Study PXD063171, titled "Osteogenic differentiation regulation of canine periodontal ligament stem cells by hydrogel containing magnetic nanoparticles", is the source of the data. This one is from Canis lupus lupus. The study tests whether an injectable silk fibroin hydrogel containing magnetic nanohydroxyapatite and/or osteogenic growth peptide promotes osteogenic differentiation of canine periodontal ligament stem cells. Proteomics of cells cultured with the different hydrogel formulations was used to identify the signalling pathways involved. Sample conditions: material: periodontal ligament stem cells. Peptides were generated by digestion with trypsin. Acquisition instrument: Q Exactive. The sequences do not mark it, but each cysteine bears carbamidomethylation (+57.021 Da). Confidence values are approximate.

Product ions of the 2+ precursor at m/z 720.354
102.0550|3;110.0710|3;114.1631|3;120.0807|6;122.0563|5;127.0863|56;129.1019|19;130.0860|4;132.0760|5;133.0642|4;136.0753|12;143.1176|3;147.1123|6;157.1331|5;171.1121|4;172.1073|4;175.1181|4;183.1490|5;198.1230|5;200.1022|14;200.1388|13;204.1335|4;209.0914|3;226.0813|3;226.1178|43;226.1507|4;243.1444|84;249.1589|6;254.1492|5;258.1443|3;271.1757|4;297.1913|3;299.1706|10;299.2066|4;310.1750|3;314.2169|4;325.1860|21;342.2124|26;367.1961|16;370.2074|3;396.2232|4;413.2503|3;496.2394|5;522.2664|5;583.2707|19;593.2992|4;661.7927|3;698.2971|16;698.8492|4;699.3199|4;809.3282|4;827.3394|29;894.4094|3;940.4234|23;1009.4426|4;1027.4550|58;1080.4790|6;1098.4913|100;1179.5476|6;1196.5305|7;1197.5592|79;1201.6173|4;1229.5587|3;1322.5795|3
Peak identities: immonium E = 102.0550, y1-H2O = 129.1019, y1-NH3 = 130.0860, immonium Y = 136.0753, int VA-CO = 143.1176, y1 = 147.1123, int VA = 171.1121, b2-NH3 = 226.1178, b2 = 243.1444, int VAS = 258.1443, int K[Carbamyl]V = 271.1757, y2 = 310.1750, a3 = 314.2169, b3-NH3 = 325.1860, b3 = 342.2124, y3 = 367.1961, b4-NH3 = 396.2232, b4 = 413.2503, y4 = 496.2394, y5 = 583.2707, y6 = 698.2971, y7-H2O = 809.3282, y7 = 827.3394, y8 = 940.4234, y9-H2O = 1009.4426, y9 = 1027.4550, y10-H2O = 1080.4790, y10 = 1098.4913, y11-H2O = 1179.5476, y11 = 1197.5592
Putative peptide: AK[Carbamyl]VASLEDSEGYK, fairly confident, 90%
Modifications: carbamylation on K2 | Formula: C61H98N16O24 | Matched intensity: 74% | Residues the ladder does not order: A1-K2